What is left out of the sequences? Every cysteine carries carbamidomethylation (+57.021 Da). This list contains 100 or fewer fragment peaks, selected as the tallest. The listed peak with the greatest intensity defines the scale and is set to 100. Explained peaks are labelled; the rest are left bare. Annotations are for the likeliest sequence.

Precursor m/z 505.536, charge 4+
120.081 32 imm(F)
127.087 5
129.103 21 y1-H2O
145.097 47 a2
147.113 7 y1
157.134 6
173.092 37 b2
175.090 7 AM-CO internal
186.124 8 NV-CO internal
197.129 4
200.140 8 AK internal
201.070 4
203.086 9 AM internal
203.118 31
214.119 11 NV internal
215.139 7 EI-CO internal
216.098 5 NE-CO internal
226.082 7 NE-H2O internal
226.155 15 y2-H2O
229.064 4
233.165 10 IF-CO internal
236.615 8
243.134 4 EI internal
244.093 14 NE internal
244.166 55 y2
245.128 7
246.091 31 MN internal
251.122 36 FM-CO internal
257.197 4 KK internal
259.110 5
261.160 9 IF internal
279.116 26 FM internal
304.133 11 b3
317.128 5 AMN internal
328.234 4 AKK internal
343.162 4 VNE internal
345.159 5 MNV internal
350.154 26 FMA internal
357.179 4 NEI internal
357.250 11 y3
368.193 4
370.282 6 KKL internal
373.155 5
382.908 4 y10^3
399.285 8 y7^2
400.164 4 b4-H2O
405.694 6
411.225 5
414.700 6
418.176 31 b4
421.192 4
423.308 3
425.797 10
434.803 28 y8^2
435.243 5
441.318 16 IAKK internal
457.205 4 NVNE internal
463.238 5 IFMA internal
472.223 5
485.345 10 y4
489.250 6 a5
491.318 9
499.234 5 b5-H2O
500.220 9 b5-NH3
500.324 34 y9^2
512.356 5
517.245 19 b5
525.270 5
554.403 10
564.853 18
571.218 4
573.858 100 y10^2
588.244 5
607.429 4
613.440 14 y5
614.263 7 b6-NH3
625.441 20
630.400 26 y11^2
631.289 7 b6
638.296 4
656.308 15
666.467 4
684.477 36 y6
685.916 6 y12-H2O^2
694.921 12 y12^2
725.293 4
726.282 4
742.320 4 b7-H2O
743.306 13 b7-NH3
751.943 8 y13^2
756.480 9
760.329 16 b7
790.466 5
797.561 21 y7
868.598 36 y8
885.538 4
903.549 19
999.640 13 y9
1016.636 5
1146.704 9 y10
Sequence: TAMNVNEIFMAIAKKLPK
Certainty: 99%
Other possibilities: none close
PTMs: none
Molecular formula: C91H155N23O24S2
Calculated mass: 2018.1057 Da
Explained intensity: 78%
Bonds covered: 16 of 17
Organism: Homo sapiens
Neutral mass: 2018.115 Da
Order taken from the database: T1-A2

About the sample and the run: Source organism: Homo sapiens. Cleavage enzyme: trypsin. For these spectra the fragmentation method was HCD.